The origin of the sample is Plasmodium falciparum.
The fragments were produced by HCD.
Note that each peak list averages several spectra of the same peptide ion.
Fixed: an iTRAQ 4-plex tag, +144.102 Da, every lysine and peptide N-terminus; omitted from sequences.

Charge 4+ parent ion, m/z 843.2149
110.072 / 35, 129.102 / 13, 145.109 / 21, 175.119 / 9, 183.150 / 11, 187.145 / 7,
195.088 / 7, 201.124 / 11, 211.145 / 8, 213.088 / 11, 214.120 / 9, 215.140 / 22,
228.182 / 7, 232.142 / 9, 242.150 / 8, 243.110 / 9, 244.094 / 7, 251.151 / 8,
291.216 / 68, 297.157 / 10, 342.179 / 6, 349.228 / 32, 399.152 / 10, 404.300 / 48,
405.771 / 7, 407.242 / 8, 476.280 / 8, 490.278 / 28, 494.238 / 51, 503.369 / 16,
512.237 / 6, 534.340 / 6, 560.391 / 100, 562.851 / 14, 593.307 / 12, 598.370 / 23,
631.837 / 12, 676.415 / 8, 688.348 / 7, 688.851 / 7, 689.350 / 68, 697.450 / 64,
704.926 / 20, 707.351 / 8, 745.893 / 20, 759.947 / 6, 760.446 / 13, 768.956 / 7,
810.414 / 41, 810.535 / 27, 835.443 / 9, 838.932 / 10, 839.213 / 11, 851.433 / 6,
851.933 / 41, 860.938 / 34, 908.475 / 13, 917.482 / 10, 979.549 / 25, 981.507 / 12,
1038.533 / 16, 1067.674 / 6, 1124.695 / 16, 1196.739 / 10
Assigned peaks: 291.216 (y1 +K), 404.300 (y2 +L), 503.369 (y3 +V), 560.391 (y4 +G), 697.450 (y5 +H), 349.228 (y5(2+)), 810.535 (y6 +L), 405.771 (y6(2+)), 1067.674 (y9 +GSI), 534.340 (y9(2+)), 1124.695 (y10 +G), 562.851 (y10(2+)), 598.370 (y11(2+) +A), 676.415 (y13(2+) +GV), 704.926 (y14(2+) +G), 768.956 (y15(2+) +Q), 232.142 (b1 +S), 494.238 (b3 +FD), 593.307 (b4 +V), 707.351 (b5 +N), 979.549 (b6 +K), 490.278 (b6(2+)), 631.837 (b9(2+) +PGE), 689.350 (b10(2+) +D), 745.893 (b11(2+) +I), 810.414 (b12(2+) +E), 860.938 (b13(2+) +T), 917.482 (b14(2+) +L), 981.507 (b15(2+) +Q), 1038.533 (b17(2+) +GG), 759.947 (y15-18(2+)), 760.446 (y15-17(2+)), 851.933 (b13-18(2+)), 908.475 (b14-18(2+)), 187.145 (int. TL-28), 195.088 (int. HG), 201.124 (int. SI), 214.120 (int. VN), 215.140 (int. TL), 242.150 (int. LQ), 243.110 (int. QGG), 251.151 (int. LH), 342.179 (int. QGGV), 399.152 (int. PGED), 407.242 (int. LHGV), 512.237 (int. PGEDI), 110.072 (immonium H), 145.109 (whole tag)
Proposed peptides:
* SFDVNKPGEDIETLQGGVAGGSILHGVLK [almost certain]
Matched intensity: 88%